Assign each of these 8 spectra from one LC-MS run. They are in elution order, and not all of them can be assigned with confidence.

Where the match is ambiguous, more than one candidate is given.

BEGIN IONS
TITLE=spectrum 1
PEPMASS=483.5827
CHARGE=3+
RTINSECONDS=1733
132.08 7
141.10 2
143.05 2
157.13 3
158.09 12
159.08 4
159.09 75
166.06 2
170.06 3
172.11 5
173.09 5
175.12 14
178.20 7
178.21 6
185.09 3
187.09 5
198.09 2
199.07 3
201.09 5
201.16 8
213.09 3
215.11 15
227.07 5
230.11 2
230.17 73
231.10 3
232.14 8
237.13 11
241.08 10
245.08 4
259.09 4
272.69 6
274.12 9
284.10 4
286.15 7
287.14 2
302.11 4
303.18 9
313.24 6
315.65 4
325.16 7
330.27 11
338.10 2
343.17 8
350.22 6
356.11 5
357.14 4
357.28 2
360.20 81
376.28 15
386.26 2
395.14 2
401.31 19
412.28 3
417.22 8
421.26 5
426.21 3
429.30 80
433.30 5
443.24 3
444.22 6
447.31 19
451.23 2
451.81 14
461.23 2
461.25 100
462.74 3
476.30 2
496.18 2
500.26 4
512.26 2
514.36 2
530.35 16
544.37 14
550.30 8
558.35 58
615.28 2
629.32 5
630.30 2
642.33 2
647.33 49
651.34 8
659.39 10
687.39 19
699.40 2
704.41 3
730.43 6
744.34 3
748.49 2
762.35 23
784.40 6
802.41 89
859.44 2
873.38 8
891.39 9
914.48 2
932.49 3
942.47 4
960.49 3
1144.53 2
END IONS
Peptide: K(tmt)AEEDWTGAGR 0.95 / (tmt)-KAEEDWTGAGR 0.05
Cleavages seen: 9 of 10; Neutral mass: 1447.726 Da
Labelled peaks, assuming the first:
ion	m/z
y(1)	175.12
y(2)	232.14
y(3)	303.18
y(4)	360.20
y(5)	461.25
y(6)	647.33
y(7)	762.35
y(8)	891.39
b(2)	429.30
b(3)	558.35
b(4)	687.39
b(5)	802.41
y(1)-NH3	158.09
y(2)-NH3	215.11
y(3)-NH3	286.15
y(4)-NH3	343.17
y(5)-H2O	443.24
y(5)-NH3	444.22
y(6)-H2O	629.32
y(6)-NH3	630.30
y(6)-NH3 2+	315.65
y(7)-H2O	744.34
y(8)-H2O	873.38
b(2)-NH3	412.28
b(5)-H2O	784.40
a(1)	330.27
a(2)	401.31
a(3)	530.35
a(4)	659.39
internal TG	159.08
internal AE-CO	173.09
internal AE	201.09
internal ED-H2O	227.07
internal TGA	230.11
internal EE-CO	231.10
internal EE-H2O	241.08
internal ED	245.08
internal EE	259.09
internal DW-CO	274.12
internal TGAG	287.14
internal DW	302.11
imm(W)	159.09
cleaved tag	230.17

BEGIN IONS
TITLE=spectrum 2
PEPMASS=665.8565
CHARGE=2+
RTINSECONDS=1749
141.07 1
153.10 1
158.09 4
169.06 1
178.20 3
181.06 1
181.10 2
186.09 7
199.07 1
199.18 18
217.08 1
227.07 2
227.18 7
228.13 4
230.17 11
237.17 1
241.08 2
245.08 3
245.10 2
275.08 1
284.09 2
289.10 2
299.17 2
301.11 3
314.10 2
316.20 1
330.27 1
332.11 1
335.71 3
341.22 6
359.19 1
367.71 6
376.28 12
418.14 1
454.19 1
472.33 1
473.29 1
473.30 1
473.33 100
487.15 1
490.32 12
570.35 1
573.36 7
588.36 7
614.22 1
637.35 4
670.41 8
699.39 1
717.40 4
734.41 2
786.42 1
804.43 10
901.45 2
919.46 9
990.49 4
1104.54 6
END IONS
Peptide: IINADSEDPK(tmt) 0.99
Cleavages seen: 8 of 9; Protein match: 26S proteasome regulatory subunit 7 (Psmc2, P46471); Protein's organism: Mus musculus; Neutral mass: 1329.698 Da
Labelled peaks:
ion	m/z
y(1)	376.28
y(2)	473.33
y(3)	588.36
y(4)	717.40
y(5)	804.43
y(6)	919.46
y(7)	990.49
y(8)	1104.54
b(2)	227.18
b(3)	341.22
y(3)-H2O	570.35
y(4)-H2O	699.39
y(5)-H2O	786.42
y(6)-H2O	901.45
a(2)	199.18
internal NA-CO	158.09
internal NA	186.09
internal SE-H2O	199.07
internal SE	217.08
internal ED-H2O	227.07
internal IN	228.13
internal ED	245.08
internal INA	299.17
internal NAD	301.11
internal DSE-H2O	314.10
internal DSE	332.11
cleaved tag	230.17

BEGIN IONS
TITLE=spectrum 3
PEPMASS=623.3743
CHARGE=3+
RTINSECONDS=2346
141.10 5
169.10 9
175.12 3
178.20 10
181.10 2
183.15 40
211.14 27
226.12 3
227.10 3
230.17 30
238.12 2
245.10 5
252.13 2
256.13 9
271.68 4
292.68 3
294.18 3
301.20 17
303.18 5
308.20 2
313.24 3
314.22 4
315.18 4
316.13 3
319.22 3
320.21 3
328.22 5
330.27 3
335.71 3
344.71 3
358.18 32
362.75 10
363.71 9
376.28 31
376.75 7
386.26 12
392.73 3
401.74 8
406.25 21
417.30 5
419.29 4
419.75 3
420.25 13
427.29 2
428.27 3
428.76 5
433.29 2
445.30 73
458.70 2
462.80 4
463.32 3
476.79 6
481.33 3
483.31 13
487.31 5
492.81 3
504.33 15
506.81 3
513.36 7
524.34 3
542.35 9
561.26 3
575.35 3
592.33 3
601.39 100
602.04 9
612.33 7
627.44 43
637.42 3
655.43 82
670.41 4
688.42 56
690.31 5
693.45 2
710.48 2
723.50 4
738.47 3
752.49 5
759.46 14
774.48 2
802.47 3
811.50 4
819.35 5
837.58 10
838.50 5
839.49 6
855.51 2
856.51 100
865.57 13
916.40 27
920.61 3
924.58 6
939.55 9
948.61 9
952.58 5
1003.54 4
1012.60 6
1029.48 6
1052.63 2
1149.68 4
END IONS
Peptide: SK(tmt)PIPIM(ox)PASPQK(tmt) 0.99
Cleavages seen: 11 of 12; Protein match: Dynamin-1-like protein (Dnm1l, Q8K1M6); Protein's organism: Mus musculus; Neutral mass: 1867.101 Da
Labelled peaks:
ion	m/z
y(1)	376.28
y(2)	504.33
y(3)	601.39
y(3) 2+	301.20
y(4)	688.42
y(4) 2+	344.71
y(5)	759.46
y(6)	856.51
y(6) 2+	428.76
y(7)	1003.54
b(2)	445.30
b(3)	542.35
b(3) 2+	271.68
b(4)	655.43
b(4) 2+	328.22
b(5)	752.49
b(5) 2+	376.75
b(6)	865.57
b(6) 2+	433.29
b(7)	1012.60
b(7) 2+	506.81
y(2)-NH3	487.31
y(3)-NH3 2+	292.68
y(4)-H2O	670.41
y(4)-H2O 2+	335.71
y(6)-H2O	838.50
y(6)-H2O 2+	419.75
y(7)-CH4SO	939.55
y(8)-CH4SO	1052.63
y(9)-CH4SO	1149.68
b(2)-H2O	427.29
b(2)-NH3	428.27
b(3)-H2O	524.34
b(4)-H2O	637.42
b(4)-H2O 2+	319.22
b(7)-CH4SO	948.61
a(2)	417.30
a(4)	627.44
a(6)	837.58
precursor-CH4SO 3+	602.04
internal PA-CO	141.10
internal PA	169.10
internal PI-CO	183.15
internal PI	211.14
internal PQ	226.12
internal PAS-H2O	238.12
internal M(ox)P	245.10
internal PAS	256.13
internal PIP	308.20
internal M(ox)PA	316.13
internal PIM(ox)	358.18
cleaved tag	230.17

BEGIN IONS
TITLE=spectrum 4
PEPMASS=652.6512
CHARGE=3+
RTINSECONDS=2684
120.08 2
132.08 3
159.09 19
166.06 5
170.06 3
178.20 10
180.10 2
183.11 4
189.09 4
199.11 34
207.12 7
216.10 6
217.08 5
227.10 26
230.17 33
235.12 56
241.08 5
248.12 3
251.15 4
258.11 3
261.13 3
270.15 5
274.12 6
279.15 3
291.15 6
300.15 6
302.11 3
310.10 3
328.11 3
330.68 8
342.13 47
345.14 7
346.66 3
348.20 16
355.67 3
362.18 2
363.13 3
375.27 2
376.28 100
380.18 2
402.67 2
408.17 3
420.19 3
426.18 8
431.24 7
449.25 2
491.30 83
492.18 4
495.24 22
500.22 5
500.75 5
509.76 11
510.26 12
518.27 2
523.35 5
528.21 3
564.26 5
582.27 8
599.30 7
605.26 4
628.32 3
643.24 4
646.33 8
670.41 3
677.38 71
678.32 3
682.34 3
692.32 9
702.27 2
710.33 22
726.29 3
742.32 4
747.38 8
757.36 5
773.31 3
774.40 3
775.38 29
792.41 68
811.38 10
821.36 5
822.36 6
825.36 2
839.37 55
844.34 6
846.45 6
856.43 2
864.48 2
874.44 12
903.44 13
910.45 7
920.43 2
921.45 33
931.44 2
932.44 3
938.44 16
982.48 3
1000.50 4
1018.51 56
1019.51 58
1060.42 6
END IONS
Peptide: no reliable match
Neutral mass: 1954.932 Da

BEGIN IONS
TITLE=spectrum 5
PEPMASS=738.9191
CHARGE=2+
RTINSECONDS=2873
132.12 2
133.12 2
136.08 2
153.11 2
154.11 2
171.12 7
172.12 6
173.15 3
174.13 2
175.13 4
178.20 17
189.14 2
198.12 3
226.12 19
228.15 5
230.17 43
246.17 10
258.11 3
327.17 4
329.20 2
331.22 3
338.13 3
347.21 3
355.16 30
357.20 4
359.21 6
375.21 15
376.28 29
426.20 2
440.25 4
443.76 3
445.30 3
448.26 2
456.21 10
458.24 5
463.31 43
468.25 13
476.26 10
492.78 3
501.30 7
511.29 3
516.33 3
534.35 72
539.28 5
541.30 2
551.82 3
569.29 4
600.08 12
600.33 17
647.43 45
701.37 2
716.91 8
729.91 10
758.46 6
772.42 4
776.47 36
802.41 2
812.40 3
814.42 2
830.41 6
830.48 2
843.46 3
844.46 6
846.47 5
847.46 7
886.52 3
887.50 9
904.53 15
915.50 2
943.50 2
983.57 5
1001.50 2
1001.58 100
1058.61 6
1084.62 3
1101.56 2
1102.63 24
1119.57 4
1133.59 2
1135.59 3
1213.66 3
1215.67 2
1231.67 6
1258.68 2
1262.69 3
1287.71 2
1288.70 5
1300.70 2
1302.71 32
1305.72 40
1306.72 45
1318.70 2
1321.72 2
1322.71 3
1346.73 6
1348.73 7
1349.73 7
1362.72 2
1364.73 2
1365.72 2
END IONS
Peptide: none found
Neutral mass: 1475.824 Da

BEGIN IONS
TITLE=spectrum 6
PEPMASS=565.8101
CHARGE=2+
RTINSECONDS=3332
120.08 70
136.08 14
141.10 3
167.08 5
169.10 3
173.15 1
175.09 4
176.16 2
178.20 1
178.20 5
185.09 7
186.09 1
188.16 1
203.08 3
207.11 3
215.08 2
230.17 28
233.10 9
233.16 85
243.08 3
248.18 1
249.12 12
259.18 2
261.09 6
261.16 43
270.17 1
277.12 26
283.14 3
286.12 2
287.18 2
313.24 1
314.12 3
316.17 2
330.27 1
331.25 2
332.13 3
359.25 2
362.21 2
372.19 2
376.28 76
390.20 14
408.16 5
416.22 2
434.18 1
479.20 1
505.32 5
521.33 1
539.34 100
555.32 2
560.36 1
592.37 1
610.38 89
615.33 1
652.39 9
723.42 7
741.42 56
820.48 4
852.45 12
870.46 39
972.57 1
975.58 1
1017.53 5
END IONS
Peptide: LFEMAYK(tmt) 0.99
Cleavages seen: 6 of 6; Protein match: Stress-70 protein, mitochondrial (Hspa9, P38647); Protein's organism: Mus musculus; Neutral mass: 1129.606 Da
Labelled peaks:
ion	m/z
y(1)	376.28
y(2)	539.34
y(3)	610.38
y(4)	741.42
y(5)	870.46
y(6)	1017.53
b(2)	261.16
b(3)	390.20
y(1)-NH3	359.25
y(2)-H2O	521.33
y(3)-H2O	592.37
y(5)-H2O	852.45
b(3)-H2O	372.19
a(2)	233.16
a(3)	362.21
internal MA-CO	175.09
internal MA	203.08
internal EM-CO	233.10
internal EM-H2O	243.08
internal FE-CO	249.12
internal EM	261.09
internal FE	277.12
internal EMA-H2O	314.12
internal EMA	332.13
internal FEM	408.16
internal FEMA	479.20
imm(F)	120.08
imm(Y)	136.08
cleaved tag	230.17

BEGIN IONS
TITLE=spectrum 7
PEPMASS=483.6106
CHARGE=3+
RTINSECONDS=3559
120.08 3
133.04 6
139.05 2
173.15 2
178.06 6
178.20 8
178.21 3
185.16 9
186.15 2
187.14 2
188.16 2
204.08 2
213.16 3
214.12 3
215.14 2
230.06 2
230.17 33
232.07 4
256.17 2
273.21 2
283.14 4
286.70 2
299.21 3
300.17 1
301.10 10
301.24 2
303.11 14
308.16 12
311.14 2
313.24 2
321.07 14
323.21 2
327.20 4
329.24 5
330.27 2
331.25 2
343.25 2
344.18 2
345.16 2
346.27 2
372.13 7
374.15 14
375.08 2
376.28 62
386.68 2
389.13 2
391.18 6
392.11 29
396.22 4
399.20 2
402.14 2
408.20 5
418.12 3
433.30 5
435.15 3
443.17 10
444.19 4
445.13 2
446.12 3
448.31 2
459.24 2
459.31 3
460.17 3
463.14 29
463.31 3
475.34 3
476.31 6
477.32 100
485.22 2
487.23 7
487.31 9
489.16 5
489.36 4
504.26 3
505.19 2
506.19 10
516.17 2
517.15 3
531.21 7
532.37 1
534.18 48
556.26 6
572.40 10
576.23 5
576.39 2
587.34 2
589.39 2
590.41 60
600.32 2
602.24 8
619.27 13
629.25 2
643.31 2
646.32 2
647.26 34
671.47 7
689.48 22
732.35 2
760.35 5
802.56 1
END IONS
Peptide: C(cam)C(cam)AAAIIVLTK(tmt) 0.99
Cleavages seen: 9 of 10; Protein match: Pyruvate kinase PKLR (Pklr, P53657); Protein's organism: Mus musculus; Neutral mass: 1447.810 Da
Labelled peaks:
ion	m/z
y(1)	376.28
y(2)	477.32
y(3)	590.41
y(4)	689.48
y(5)	802.56
b(2)	321.07
b(3)	392.11
b(4)	463.14
b(5)	534.18
b(6)	647.26
b(7)	760.35
y(2)-H2O	459.31
y(3)-H2O	572.40
y(3)-H2O 2+	286.70
y(4)-H2O	671.47
b(4)-H2O	445.13
b(5)-H2O	516.17
b(6)-H2O	629.25
a(1)	133.04
a(4)	435.15
a(5)	506.19
a(6)	619.27
a(7)	732.35
internal IV-CO	185.16
internal LT-CO	187.14
internal C(cam)A-CO	204.08
internal IV	213.16
internal AAA	214.12
internal LT	215.14
internal C(cam)A	232.07
internal AAI	256.17
internal C(cam)AA	303.11
internal AAAI	327.20
internal C(cam)AAA	374.15
cleaved tag	230.17

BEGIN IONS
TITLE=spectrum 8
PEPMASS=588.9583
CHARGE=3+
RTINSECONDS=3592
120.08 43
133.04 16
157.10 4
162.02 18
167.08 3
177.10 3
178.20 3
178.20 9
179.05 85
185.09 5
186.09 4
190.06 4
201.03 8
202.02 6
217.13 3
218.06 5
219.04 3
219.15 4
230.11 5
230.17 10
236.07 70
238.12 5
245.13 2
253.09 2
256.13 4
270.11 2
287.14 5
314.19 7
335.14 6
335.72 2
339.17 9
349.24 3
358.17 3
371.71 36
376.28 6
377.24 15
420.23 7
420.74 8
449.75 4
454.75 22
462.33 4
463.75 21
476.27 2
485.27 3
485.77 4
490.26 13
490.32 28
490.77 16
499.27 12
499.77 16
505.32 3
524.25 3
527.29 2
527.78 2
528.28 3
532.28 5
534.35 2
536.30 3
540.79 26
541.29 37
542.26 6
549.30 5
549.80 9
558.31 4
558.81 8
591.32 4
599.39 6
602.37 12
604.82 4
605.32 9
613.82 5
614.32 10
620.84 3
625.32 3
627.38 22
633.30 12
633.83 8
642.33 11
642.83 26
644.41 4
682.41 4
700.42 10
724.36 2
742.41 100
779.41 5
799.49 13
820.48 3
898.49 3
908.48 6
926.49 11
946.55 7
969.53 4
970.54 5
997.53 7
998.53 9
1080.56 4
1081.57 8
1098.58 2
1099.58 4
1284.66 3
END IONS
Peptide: (tmt)-FLHDPSATQGFVGC(cam) 0.99
Cleavages seen: 13 of 13; Neutral mass: 1763.853 Da; Termini: one end was not made by the enzyme
Labelled peaks:
ion	m/z
y(1)	179.05
y(2)	236.07
y(3)	335.14
b(1)	377.24
b(2)	490.32
b(3)	627.38
b(3) 2+	314.19
b(4)	742.41
b(4) 2+	371.71
b(5) 2+	420.23
b(6)	926.49
b(6) 2+	463.75
b(7)	997.53
b(7) 2+	499.27
b(8)	1098.58
b(9) 2+	613.82
b(10) 2+	642.33
y(2)-H2O	218.06
b(6)-H2O	908.48
b(6)-H2O 2+	454.75
b(7)-H2O 2+	490.26
b(8)-H2O	1080.56
b(8)-H2O 2+	540.79
b(9)-H2O 2+	604.82
a(1)	349.24
a(2)	462.33
a(3)	599.39
a(6)	898.49
a(7)	969.53
internal VG	157.10
internal PS-H2O	167.08
internal PS	185.09
internal QG	186.09
internal TQ	230.11
internal PSA-H2O	238.12
internal HD	253.09
internal PSA	256.13
internal TQG	287.14
internal ATQG	358.17
internal PSATQG	542.26
imm(F)	120.08
imm(C(cam))	133.04
cleaved tag	230.17
a(7) iso1	970.54
b(7) iso1	998.53

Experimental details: Taxonomy: Mus musculus. Liver lysed in 8 M urea/TEAB, digested with LysC and trypsin, TMT 10-plex labelled, basic pH reverse-phase fractionation into 24 fractions, each run 2 h on Easy nLC 1200 with Orbitrap Fusion Lumos, HCD MS2. Conditions of this sample: run type: fraction series; material: liver; genotype: Hlcs floxed; time: 24 h fasted; tmt mix: eGFP-injected control and iCre-injected Hlcs liver knockout; fraction: 6. Peptides were generated by digestion with trypsin. Measured on Orbitrap Fusion Lumos (HCD).